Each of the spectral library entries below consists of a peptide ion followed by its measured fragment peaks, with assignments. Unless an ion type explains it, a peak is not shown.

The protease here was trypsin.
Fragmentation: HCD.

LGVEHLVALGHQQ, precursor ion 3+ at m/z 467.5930
[130.050,16] = y1-NH3
[143.118,16] = a2
[171.113,24] = b2
[257.125,50] = y2-H2O
[258.109,42] = y2-NH3
[275.135,30] = y2
[323.147,20] = int GHQ
[366.179,24] = int VEH
[380.197,22] = int EHL
[412.195,35] = y3
[423.200,45] = int GVEH
[452.193,16] = y4-NH3
[469.217,58] = y4
[479.265,18] = int VEHL
[501.779,30] = y9++
[508.289,47] = a5
[536.285,100] = b5
[582.302,48] = y5
[615.836,15] = y11++
[644.347,62] = y12++
[649.370,40] = b6
[653.340,91] = y6
[735.381,21] = y7-NH3
[752.409,77] = y7
[819.475,30] = b8
[865.493,49] = y8
Assignment confidence: very strong